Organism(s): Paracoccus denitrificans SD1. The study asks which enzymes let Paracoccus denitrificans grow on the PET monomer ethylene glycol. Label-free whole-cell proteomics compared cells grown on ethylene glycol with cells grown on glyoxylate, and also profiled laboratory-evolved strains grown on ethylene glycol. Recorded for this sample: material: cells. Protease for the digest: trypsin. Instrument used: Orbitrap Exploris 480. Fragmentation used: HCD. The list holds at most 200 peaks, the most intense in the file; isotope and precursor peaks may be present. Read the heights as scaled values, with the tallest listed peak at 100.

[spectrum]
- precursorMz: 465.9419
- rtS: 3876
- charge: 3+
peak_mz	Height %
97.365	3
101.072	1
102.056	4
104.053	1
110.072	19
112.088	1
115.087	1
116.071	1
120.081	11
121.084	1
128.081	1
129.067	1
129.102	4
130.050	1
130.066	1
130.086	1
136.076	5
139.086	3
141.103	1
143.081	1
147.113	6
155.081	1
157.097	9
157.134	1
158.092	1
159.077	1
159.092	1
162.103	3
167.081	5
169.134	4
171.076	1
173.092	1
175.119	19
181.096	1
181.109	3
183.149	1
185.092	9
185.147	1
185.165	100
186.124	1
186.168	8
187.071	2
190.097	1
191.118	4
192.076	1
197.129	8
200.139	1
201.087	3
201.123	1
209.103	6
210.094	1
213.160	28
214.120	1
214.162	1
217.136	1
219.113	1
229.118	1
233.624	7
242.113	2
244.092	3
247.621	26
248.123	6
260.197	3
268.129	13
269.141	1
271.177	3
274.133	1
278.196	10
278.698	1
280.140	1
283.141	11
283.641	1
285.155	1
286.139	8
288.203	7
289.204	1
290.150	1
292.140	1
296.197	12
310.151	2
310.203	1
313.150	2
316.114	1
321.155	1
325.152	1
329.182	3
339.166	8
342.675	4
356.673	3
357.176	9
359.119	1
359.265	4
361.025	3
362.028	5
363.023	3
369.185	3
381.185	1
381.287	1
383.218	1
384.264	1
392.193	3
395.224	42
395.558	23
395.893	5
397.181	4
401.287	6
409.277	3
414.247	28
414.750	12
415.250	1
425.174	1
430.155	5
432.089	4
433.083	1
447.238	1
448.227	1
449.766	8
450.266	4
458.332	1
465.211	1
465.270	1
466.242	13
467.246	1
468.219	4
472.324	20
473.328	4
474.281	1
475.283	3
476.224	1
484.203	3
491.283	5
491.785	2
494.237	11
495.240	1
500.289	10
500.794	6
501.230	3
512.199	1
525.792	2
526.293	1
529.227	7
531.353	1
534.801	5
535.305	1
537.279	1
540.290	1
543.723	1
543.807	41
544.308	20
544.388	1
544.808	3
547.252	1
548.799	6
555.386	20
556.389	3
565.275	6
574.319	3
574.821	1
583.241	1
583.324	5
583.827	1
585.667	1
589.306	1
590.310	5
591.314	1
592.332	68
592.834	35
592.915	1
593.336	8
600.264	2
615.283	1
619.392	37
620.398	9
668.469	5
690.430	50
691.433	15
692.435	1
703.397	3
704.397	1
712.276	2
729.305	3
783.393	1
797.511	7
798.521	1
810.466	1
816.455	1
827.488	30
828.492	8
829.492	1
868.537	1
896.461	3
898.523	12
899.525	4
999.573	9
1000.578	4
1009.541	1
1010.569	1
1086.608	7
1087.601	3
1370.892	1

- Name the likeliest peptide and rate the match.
  LVPSTAHAFALLR
Match probability: 99%
Alternative assignments: none close

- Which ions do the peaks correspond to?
  110.072 -> imm. H, 112.088 -> imm. R-NH3, 120.081 -> imm. F, 121.084 -> imm. F iso1, 155.081 -> internal TA-H2O, 157.097 -> internal PS-CO, 158.092 -> y1-NH3, 167.081 -> internal PS-H2O, 169.134 -> internal VP-CO, 173.092 -> internal TA, 175.119 -> y1, 181.109 -> internal AH-CO, 185.092 -> internal PS, 185.165 -> a2, 186.168 -> a2 iso1, 191.118 -> internal AF-CO, 197.129 -> internal VP, 209.103 -> internal AH, 213.160 -> b2, 214.162 -> b2 iso1, 219.113 -> internal AF, 268.129 -> internal PST-H2O, 271.177 -> y2-NH3, 280.140 -> internal AHA, 286.139 -> internal PST, 288.203 -> y2, 289.204 -> y2 iso1, 290.150 -> internal AFA, 292.140 -> internal TAH-H2O, 310.151 -> internal TAH, 310.203 -> y5^2+, 357.176 -> internal PSTA, 381.185 -> internal TAHA, 384.264 -> y3-NH3, 395.224 -> y11^3+, 395.558 -> y11^3+ iso1, 395.893 -> y11^3+ iso2, 397.181 -> internal STAH, 401.287 -> y3, 414.247 -> y7^2+, 414.750 -> y7^2+ iso1, 415.250 -> y7^2+ iso2, 449.766 -> y8^2+, 450.266 -> y8^2+ iso1, 472.324 -> y4, 473.328 -> y4 iso1, 491.283 -> y9-H2O^2+, 491.785 -> y9-H2O^2+ iso1, 494.237 -> internal PSTAH, 495.240 -> internal PSTAH iso1, 500.289 -> y9^2+, 500.794 -> y9^2+ iso1, 534.801 -> y10-H2O^2+, 535.305 -> y10-H2O^2+ iso1, 543.807 -> y10^2+, 544.308 -> y10^2+ iso1, 544.808 -> y10^2+ iso2, 565.275 -> internal PSTAHA, 583.324 -> y11-H2O^2+, 583.827 -> y11-H2O^2+ iso1, 592.332 -> y11^2+, 592.834 -> y11^2+ iso1, 593.336 -> y11^2+ iso2, 619.392 -> y5, 620.398 -> y5 iso1, 690.430 -> y6, 691.433 -> y6 iso1, 692.435 -> y6 iso2, 810.466 -> y7-NH3, 827.488 -> y7, 828.492 -> y7 iso1, 829.492 -> y7 iso2, 898.523 -> y8, 899.525 -> y8 iso1, 999.573 -> y9, 1000.578 -> y9 iso1, 1086.608 -> y10